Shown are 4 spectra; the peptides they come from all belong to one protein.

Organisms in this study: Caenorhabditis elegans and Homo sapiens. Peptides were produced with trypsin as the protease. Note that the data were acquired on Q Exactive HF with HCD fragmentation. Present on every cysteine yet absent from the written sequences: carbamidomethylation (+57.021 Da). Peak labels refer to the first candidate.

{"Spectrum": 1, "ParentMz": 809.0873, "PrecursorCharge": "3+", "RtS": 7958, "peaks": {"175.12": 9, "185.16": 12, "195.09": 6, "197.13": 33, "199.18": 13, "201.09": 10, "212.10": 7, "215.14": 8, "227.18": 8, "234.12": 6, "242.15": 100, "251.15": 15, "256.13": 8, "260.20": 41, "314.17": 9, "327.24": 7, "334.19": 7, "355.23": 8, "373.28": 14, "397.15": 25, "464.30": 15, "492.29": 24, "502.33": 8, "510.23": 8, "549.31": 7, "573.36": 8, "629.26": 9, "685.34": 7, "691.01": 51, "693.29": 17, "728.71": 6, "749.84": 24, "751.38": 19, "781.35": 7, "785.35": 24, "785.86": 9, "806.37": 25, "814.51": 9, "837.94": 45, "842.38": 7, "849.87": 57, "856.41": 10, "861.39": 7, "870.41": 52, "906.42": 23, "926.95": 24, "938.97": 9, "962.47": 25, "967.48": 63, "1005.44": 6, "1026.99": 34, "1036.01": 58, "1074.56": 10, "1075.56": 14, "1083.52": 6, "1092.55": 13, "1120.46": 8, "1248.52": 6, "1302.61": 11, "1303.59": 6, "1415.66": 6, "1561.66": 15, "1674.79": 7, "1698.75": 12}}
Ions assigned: {"195.09": "internal-HG", "199.18": "internal-II-CO", "201.09": "internal-AE", "227.18": "internal-II", "242.15": "b3", "251.15": "internal-IH", "260.20": "y2", "314.17": "internal-LAE", "327.24": "a4", "355.23": "b4", "373.28": "y3", "397.15": "internal-HGSD", "464.30": "a5", "492.29": "b5", "502.33": "y4", "549.31": "b6", "573.36": "y5", "728.71": "y19^3", "751.38": "b8", "806.37": "b15^2", "814.51": "y7", "837.94": "y14^2", "861.39": "b16-H2O^2", "870.41": "b16^2", "926.95": "b17^2", "938.97": "y16^2", "962.47": "b18^2", "967.48": "y17^2", "1026.99": "b19^2", "1036.01": "y18^2", "1083.52": "b20^2", "1092.55": "y19^2"}
Interpretation: AAVIHGSDLREMSEDQLAEIIK - very high

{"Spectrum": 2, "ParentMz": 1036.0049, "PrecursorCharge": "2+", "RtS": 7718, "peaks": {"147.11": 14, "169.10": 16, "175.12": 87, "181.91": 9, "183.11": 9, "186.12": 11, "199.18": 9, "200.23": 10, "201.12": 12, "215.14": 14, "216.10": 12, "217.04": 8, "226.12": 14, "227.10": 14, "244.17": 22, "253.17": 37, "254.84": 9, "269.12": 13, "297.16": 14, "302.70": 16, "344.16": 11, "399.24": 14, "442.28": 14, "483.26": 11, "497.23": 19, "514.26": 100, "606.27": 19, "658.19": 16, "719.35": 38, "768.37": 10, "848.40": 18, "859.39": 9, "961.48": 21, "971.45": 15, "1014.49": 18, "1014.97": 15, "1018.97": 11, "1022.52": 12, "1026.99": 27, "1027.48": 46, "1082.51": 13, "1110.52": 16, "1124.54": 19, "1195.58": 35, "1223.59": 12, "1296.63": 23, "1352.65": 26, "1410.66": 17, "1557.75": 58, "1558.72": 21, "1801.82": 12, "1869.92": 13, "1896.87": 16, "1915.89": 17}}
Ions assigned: {"175.12": "y1", "216.10": "internal-NT", "253.17": "b2-NH3", "344.16": "y3-NH3", "399.24": "b3", "497.23": "b4-NH3", "514.26": "b4", "606.27": "y6", "719.35": "y7", "848.40": "y8", "859.39": "b7-NH3", "961.48": "y9", "1026.99": "p-H2O^2", "1027.48": "p-NH3^2", "1110.52": "b9", "1124.54": "y10", "1195.58": "y11", "1296.63": "y12", "1352.65": "b11", "1410.66": "y13", "1557.75": "y14", "1801.82": "y16", "1896.87": "b17"}
Interpretation: LREDFNTAYLELGGMGER - very high

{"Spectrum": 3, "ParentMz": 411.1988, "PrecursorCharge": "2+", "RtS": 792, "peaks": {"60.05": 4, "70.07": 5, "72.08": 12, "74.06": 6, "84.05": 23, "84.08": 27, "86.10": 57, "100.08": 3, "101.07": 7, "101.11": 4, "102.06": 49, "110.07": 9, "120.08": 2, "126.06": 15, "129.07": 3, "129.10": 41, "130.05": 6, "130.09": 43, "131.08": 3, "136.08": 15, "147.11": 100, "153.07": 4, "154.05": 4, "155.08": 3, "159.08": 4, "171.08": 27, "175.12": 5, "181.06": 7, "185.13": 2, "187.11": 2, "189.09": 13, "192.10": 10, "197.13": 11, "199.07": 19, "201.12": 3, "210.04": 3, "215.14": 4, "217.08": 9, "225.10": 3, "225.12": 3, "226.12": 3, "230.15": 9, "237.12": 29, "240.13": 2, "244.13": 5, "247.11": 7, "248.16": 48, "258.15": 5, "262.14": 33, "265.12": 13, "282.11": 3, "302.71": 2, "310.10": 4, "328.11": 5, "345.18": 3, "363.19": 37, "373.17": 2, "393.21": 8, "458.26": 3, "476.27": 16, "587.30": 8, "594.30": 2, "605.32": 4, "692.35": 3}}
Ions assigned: {"60.05": "immonium S", "74.06": "immonium T", "84.05": "immonium E-H2O", "84.08": "immonium K-NH3", "86.10": "immonium L/I", "101.11": "immonium K", "102.06": "a1", "129.10": "y1-H2O", "130.09": "y1-NH3", "147.11": "y1", "189.09": "a2", "197.13": "internal-LT-H2O", "199.07": "b2-H2O", "215.14": "internal-LT", "217.08": "b2", "244.13": "y2-H2O", "262.14": "y2", "328.11": "b3-H2O", "345.18": "y3-H2O", "363.19": "y3", "458.26": "y4-H2O", "476.27": "y4", "587.30": "y5-H2O", "605.32": "y5", "692.35": "y6"}
Interpretation: ESELTDK - very high

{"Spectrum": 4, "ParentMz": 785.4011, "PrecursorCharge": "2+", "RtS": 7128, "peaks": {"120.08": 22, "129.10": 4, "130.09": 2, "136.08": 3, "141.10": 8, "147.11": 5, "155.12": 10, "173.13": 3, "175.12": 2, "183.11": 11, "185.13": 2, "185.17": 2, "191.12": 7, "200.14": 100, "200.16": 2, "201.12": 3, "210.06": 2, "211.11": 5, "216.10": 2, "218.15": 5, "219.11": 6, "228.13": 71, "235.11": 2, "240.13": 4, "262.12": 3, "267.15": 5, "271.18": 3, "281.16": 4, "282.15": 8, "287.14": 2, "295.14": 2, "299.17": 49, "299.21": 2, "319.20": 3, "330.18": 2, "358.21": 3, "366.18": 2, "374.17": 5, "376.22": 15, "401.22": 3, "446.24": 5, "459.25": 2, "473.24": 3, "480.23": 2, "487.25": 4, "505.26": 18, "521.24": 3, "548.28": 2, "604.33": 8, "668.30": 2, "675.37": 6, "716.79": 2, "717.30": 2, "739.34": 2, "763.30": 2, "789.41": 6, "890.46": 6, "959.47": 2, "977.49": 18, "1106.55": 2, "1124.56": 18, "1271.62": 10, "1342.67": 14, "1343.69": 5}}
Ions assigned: {"120.08": "immonium F", "129.10": "y1-H2O", "130.09": "y1-NH3", "147.11": "y1", "185.13": "internal-IA", "191.12": "internal-AF-CO", "200.14": "a2", "201.12": "y2-NH3", "211.11": "b2-NH3", "216.10": "internal-TN", "218.15": "y2", "219.11": "internal-AF", "228.13": "b2", "235.11": "internal-FS", "267.15": "internal-FF-CO", "271.18": "a3", "281.16": "b3-H2O", "282.15": "b3-NH3", "287.14": "internal-TNA", "295.14": "internal-FF", "299.17": "b3", "319.20": "y3", "358.21": "y4-H2O", "366.18": "internal-AFF", "374.17": "internal-STNA", "376.22": "y4", "446.24": "b4", "487.25": "y5-H2O", "505.26": "y5", "604.33": "y6", "675.37": "y7", "789.41": "y8", "890.46": "y9", "959.47": "y10-H2O", "977.49": "y10", "1106.55": "y11-H2O", "1124.56": "y11", "1271.62": "y12", "1342.67": "y13"}
Interpretation: NIAFFSTNAVEGTAK - very high

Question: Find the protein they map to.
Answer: Sodium/potassium-transporting ATPase subunit alpha (eat-6, Q27461, Caenorhabditis elegans).

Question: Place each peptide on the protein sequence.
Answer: NIAFFSTNAVEGTAK (219-233), ESELTDK (500-506), LREDFNTAYLELGGMGER (507-524), AAVIHGSDLREMSEDQLAEIIK (635-656).

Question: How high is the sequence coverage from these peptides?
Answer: 62/996 residues (6%).